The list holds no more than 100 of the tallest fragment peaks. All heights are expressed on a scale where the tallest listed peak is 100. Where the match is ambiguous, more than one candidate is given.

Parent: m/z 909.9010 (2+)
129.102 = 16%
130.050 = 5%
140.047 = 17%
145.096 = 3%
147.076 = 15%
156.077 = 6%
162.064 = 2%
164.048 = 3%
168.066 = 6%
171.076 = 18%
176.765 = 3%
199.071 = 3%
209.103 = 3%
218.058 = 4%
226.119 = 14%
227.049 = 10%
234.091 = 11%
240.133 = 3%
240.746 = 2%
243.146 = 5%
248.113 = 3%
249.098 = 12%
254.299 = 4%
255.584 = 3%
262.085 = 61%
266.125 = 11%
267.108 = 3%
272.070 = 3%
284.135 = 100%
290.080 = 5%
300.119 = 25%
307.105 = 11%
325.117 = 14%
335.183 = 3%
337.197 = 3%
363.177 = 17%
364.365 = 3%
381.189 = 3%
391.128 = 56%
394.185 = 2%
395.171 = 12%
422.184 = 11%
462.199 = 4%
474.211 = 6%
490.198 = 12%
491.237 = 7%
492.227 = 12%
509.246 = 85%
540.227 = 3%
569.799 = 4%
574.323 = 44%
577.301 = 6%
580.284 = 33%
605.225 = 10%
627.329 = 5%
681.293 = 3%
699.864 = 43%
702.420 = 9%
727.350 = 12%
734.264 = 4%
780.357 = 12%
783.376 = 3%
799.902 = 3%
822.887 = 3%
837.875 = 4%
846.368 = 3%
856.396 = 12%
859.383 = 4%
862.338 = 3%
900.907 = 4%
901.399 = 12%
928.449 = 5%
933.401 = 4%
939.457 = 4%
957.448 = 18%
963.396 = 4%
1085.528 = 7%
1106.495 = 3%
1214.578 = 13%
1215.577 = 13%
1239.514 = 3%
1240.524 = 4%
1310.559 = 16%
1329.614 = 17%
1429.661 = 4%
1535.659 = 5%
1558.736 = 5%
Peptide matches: {"TC(cam)EVDEKTEFAPQHQ": "99%"}
Theoretical neutral mass: 1817.7890 Da; Error: -0.9 ppm; Bonds covered: 13 of 14; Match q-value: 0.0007; Source protein: Uncharacterized protein (NEMVEDRAFT_v1g243450, A7S7W7); Location: 482-496; Residues whose order the peaks leave open: P12-Q13
Assignments:
mz,ion
130.05,y1-17
147.08,y1
226.12,PQ internal
234.09,a2
262.09,b2
266.13,y2-18
267.11,y2-17
272.07,C(cam)E-18 internal
284.14,y2
290.08,C(cam)E internal
363.18,PQH internal
391.13,b3
394.19,y3-18
395.17,y3-17
462.20,a4
490.20,b4
491.24,y4-18
492.23,y4-17
509.25,y4
580.28,y5
605.23,b5
727.35,y6
734.26,b6
856.40,y7
859.38,y14^2
900.91,p-18^2
901.40,p-17^2
957.45,y8
963.40,b8
1085.53,y9
1214.58,y10
1215.58,y10 isotope
1239.51,b10
1240.52,b10 isotope
1310.56,b11
1329.61,y11
1535.66,b13

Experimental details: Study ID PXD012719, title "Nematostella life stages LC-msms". The sample was taken from Nematostella vectensis. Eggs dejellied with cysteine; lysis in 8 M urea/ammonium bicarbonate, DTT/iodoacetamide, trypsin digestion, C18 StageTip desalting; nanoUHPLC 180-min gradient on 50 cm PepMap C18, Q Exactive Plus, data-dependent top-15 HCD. The protease used was trypsin. Fragmentation was done with HCD.